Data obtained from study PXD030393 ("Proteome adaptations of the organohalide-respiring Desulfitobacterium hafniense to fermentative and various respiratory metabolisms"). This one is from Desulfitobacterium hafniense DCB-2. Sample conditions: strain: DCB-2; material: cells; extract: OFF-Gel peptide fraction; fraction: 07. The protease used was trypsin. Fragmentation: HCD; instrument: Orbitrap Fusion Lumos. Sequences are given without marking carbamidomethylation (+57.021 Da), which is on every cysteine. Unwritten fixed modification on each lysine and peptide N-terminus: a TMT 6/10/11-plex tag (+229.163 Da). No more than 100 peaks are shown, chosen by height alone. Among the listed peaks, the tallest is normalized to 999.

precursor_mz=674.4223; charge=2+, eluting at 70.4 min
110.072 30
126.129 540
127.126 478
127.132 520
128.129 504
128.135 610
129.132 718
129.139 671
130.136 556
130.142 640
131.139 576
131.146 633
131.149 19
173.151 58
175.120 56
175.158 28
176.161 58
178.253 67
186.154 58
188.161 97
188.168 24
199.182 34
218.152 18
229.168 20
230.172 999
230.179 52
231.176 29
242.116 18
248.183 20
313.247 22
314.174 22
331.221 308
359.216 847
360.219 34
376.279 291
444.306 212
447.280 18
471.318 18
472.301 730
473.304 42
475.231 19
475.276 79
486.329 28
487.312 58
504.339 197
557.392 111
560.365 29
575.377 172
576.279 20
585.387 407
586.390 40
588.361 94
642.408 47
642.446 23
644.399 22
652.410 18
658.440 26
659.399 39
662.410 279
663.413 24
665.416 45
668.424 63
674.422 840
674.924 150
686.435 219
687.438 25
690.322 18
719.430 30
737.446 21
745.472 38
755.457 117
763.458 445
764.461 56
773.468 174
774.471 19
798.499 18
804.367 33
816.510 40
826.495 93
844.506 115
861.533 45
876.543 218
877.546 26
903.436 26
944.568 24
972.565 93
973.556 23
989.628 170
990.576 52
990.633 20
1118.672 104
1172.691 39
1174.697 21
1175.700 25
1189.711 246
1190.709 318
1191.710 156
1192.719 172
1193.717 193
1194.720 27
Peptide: ELITSAQK
Estimated confidence: 0.99
PTMs: only the fixed ones
Chemical formula: C54[13C]8H108N12[15N]2O18
Mass error: +9.3 ppm
Explained intensity: 84%
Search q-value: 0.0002
Order not shown by the fragments: none
Peak identities: {"126.129": "reporter ion", "127.126": "reporter ion", "127.132": "reporter ion", "128.129": "reporter ion", "128.135": "reporter ion", "129.132": "reporter ion", "129.139": "reporter ion", "130.136": "reporter ion", "130.142": "reporter ion", "131.139": "reporter ion", "131.146": "reporter ion", "131.149": "reporter ion", "230.172": "intact tag", "231.176": "intact tag+i", "331.221": "a1", "359.216": "b1", "360.219": "b1+i", "376.279": "y1", "444.306": "a2", "472.301": "b2", "473.304": "b2+i", "486.329": "y2-H2O", "487.312": "y2-NH3", "504.339": "y2", "557.392": "a3", "575.377": "y3", "585.387": "b3", "586.390": "b3+i", "644.399": "y4-H2O", "658.440": "a4", "662.410": "y4", "663.413": "y4+i", "665.416": "prec-H2O(2+)", "668.424": "b4-H2O", "674.422": "prec(2+)", "674.924": "prec(2+)+i", "686.435": "b4", "687.438": "b4+i", "745.472": "a5", "755.457": "b5-H2O", "763.458": "y5", "764.461": "y5+i", "773.468": "b5", "774.471": "b5+i", "816.510": "a6", "826.495": "b6-H2O", "844.506": "b6", "876.543": "y6", "877.546": "y6+i", "944.568": "a7", "972.565": "b7", "989.628": "y7", "990.633": "y7+i"}